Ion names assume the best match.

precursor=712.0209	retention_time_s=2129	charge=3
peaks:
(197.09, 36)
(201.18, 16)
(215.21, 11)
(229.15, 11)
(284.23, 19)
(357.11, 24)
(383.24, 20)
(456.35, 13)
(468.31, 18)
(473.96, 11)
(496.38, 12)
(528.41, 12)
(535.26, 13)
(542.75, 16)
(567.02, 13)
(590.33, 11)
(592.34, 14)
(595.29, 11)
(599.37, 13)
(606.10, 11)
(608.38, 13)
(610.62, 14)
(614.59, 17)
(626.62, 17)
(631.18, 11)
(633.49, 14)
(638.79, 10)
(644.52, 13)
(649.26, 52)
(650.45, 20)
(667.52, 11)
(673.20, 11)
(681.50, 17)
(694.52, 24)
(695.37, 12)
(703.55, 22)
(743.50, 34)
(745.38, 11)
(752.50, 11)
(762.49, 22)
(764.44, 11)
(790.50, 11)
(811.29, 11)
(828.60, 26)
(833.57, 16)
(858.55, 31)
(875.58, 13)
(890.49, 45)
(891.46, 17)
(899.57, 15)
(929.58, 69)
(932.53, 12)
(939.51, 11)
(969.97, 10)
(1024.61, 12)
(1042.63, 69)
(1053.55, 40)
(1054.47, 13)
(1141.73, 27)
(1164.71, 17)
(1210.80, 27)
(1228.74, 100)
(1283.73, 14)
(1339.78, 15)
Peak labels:
* 535.26 = y4
* 592.34 = y5
* 649.26 = y6
* 762.49 = y7
* 833.57 = y8
* 890.49 = y9
* 1053.55 = y10
* 811.29 = y15^2
* 229.15 = b2
* 357.11 = b3
* 456.35 = b4
* 743.50 = b14^2
* 745.38 = y7-17
* 201.18 = a2
* 650.45 = y6+i
* 891.46 = y9+i
* 1054.47 = y10+i
Possible sequences:
* DLQVGPEITQYGALGGQMEK (almost certain, 99%)
Modified residues: none
Calculated mass: 2133.0412 Da
Precursor mass error: -0.2 ppm
Share of listed intensity explained: 29%
Cleavages seen: 11 of 19
Precursor neutral mass: 2133.041 Da
Residues the ladder does not order: D1-L2, P6-Q10, Q17-K20

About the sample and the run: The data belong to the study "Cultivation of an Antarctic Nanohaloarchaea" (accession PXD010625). Conditions of this sample: run type: fraction series; organism: Candidatus Nanohaloarchaeum antarcticus with Halorubrum lacusprofundi (enrichment co-culture); material: cells (whole cell protein extract); extract: SDS-PAGE gel slice, in-gel trypsin digest; fraction: gel slice 95-175 kDa. The digesting enzyme was trypsin. Instrument used: Orbitrap Fusion Lumos. Fragments were measured at unit resolution, so match them within 0.5 m/z.